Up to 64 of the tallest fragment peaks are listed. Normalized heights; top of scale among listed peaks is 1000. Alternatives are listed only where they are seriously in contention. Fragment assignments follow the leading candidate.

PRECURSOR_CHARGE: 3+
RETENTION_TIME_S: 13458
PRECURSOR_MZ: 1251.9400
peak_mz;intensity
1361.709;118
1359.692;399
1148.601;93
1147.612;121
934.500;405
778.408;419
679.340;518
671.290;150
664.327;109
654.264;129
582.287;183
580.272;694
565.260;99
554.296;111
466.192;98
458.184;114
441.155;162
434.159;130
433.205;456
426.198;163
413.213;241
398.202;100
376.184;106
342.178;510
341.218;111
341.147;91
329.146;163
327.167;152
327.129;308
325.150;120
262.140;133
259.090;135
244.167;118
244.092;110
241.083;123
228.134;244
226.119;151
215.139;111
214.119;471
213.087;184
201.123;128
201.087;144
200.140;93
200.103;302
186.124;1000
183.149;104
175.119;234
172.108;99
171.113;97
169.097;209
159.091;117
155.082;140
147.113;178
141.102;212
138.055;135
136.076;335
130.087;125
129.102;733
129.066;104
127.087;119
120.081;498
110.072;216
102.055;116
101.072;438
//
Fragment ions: 147.113 -> y1 +K, 262.140 -> y2 +D, 376.184 -> y3 +N, 433.205 -> y4 +G, 580.272 -> y5 +F, 679.340 -> y6 +V, 778.408 -> y7 +V, 934.500 -> y9 +GV, 1147.612 -> y11 +NV, 1359.692 -> y13 +PD, 214.119 -> b2 +NV, 342.178 -> b3 +Q, 413.213 -> b4 +A, 129.102 -> y1-H2O, 130.087 -> y1-NH3, 325.150 -> b3-NH3, 186.124 -> a2, 171.113 -> int. GL, 172.108 -> int. QA-CO, 200.103 -> int. QA, 200.140 -> int. VQ-CO, 201.087 -> int. AE, 201.123 -> int. SL, 213.087 -> int. PD, 228.134 -> int. VQ, 327.129 -> int. PDN, 329.146 -> int. QAE, 426.198 -> int. PDNV, 582.287 -> int. PDNVGV, 101.072 -> immonium Q, 102.055 -> immonium E, 120.081 -> immonium F
Peptide call: NVQAEEMVEFSSGLKGMSLN[Deamidated]LEPDNVGVVVFGNDK 75% or NVQAEEMVEFSSGLKGMSLNLEPDNVGVVVFGNDK via the M+1 peak 15%
Protein: ATP synthase F(1) complex subunit alpha, mitochondrial (ATP5F1A, P25705)
Precursor neutral mass: 3752.798 Da

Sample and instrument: organism=Homo sapiens. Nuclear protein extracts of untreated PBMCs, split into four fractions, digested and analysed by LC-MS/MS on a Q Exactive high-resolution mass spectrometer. Recorded for this sample: material: peripheral blood mononuclear cells; treatment: untreated control; extract: nuclear proteins; method: Q Exactive LC-MS/MS. Cleaved with trypsin. MS2 fragmentation method: HCD.